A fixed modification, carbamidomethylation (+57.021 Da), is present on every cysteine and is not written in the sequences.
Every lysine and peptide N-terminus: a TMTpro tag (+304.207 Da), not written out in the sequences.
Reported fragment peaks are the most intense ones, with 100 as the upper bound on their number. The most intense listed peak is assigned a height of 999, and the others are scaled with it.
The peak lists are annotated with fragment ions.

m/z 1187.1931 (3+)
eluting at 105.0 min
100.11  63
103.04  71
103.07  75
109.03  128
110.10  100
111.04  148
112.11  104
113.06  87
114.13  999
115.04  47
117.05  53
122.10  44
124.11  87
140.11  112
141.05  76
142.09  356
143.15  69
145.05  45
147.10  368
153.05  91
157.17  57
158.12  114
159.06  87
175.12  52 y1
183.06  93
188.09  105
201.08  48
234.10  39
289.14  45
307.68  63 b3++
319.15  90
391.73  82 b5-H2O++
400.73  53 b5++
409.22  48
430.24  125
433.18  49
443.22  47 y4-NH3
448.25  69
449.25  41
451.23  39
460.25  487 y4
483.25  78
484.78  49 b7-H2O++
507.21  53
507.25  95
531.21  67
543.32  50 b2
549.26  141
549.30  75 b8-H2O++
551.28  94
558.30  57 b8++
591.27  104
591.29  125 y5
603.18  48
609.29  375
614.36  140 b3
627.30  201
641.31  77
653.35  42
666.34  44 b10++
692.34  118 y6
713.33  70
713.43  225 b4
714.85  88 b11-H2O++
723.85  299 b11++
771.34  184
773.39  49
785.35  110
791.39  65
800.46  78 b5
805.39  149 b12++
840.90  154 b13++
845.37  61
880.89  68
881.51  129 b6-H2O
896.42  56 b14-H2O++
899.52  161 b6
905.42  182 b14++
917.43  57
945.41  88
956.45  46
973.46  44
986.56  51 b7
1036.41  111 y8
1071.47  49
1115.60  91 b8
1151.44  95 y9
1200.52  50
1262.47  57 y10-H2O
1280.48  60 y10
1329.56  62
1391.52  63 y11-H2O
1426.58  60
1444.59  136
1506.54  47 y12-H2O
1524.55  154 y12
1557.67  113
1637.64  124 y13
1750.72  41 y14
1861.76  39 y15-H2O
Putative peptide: THAVSVSETDDYAEIIDEEDTY[Phospho]TMPSTR
Confidence: secure
Close rivals: none
Modifications: phosphorylation on Y22
Elemental formula: C141[13C]7H229N34[15N]2O61PS
Calculated mass: 3558.5558 Da
Mass error: +0.5 ppm
Backbone bonds with an ion: 21 of 27
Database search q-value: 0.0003
From protein: Focal adhesion kinase 1 (PTK2, Q05397)
Position in protein: 386-413
Species: Homo sapiens
Order not fixed by the main ion series: T1-H2, T9-D10, D17-E18, T21-Y22, P25-T27

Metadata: Species sampled: Homo sapiens. Recorded for this sample: strain: SW1990; material: pancreatic cancer cells. Enzymatic digestion was performed using trypsin. Mass spectrometer: Orbitrap Exploris 480. Fragmentation method: HCD.